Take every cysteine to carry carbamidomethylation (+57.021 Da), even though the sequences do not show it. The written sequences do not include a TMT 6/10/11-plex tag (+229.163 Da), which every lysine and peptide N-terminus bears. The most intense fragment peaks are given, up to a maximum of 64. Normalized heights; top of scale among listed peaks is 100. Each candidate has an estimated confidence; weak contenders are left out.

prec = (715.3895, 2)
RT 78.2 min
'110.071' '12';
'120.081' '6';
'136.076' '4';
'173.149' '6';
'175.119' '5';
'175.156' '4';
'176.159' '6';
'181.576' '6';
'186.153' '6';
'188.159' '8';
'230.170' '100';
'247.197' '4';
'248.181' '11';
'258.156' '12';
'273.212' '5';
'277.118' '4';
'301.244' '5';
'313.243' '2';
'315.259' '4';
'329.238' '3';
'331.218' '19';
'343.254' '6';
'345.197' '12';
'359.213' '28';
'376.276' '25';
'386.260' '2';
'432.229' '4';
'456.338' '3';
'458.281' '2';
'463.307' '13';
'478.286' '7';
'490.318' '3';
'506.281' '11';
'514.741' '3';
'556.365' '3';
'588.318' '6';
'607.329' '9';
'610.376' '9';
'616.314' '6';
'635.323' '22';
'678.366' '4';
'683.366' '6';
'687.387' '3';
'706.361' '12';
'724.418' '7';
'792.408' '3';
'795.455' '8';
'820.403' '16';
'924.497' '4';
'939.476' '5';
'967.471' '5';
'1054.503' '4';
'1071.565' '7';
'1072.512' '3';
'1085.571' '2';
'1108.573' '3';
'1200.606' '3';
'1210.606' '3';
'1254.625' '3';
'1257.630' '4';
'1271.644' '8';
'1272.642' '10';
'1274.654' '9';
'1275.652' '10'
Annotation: 120.081 [imm. F], 230.170 [tag ion], 331.218 [a1+], 359.213 [b1+], 376.276 [y1+], 463.307 [y2+], 478.286 [a2+], 506.281 [b2+], 607.329 [a3+], 610.376 [y3+], 635.323 [b3+], 678.366 [a4+], 706.361 [b4+], 724.418 [y4+], 792.408 [a5+], 795.455 [y5+], 820.403 [b5+], 924.497 [y6+], 939.476 [a6+], 967.471 [b6+], 1054.503 [b7+], 1071.565 [y7+]
Assignment: EFEANFSK
Confidence in the match: confident
Modifications: only the fixed ones | Monoisotopic mass: 1428.7655 Da | Precursor mass error: -0.7 ppm | Intensity explained: 59% | Bonds covered: 7 of 7 | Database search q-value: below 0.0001 | Protein: Transcription termination factor 2, mitochondrial (Mterf2, Q8BKY8) | Residues: 358-365 | Taxon: Mus musculus

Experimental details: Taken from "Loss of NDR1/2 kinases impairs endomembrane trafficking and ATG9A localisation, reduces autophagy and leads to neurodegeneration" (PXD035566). The sample was taken from Mus musculus. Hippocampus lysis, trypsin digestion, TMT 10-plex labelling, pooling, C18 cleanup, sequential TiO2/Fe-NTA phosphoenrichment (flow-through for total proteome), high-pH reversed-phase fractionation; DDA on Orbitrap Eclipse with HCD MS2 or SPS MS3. Sample conditions: strain: C57BL/6J background; material: hippocampus; time: postnatal day 20; extract: total proteome (phospho-enrichment flow-through), high-pH reversed-phase fraction; tmt mix: 5 control and 5 Ndr1/2 double knockout hippocampi; fraction: high-pH fraction 4. Protein cleavage by trypsin. Mass spectrometer Orbitrap Eclipse, fragmentation HCD.